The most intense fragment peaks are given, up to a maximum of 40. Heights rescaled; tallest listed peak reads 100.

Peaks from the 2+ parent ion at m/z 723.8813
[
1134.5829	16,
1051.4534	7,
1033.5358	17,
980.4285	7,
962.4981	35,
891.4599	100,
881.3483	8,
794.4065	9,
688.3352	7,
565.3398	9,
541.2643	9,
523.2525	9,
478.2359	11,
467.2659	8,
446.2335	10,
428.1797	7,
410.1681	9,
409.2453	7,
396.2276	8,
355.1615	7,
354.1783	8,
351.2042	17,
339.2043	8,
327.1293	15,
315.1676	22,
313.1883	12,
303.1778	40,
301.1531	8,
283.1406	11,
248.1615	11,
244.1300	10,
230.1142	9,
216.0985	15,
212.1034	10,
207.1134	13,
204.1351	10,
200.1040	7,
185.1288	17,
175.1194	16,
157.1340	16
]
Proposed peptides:
1) LAQTAAPGGDTIFGK (very strong, 99%)
Calculated mass: 1445.7514 Da; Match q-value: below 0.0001; Source protein: Protein kinase c inhibitor (693069, Q5I2D2); Observed mass: 1445.748 Da; Order not fixed by the main ion series: L1-A2, G8-D10, T11-I12, G14-K15
Ions assigned:
204.1351	y2
351.2042	y3
565.3398	y5
794.4065	y8
891.4599	y9
446.2335	y9++
962.4981	y10
1033.5358	y11
1134.5829	y12
185.1288	b2
313.1883	b3
396.2276	b4-H2O
467.2659	b5-H2O
157.1340	a2
200.1040	int. AQ
212.1034	int. PGG
230.1142	int. QT
244.1300	int. TAA
283.1406	int. APGG
301.1531	int. AQT
327.1293	int. PGGD
428.1797	int. PGGDT
541.2643	int. PGGDTI

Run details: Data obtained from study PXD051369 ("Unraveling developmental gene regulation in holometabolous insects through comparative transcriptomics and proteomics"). The sample originates from Bombyx mori. Experimental condition: material: whole animal; time: pupa, day 3 post-pupation; stage: pupa. Proteolytic enzyme: trypsin. Recorded with HCD fragmentation (instrument: Orbitrap Exploris 480).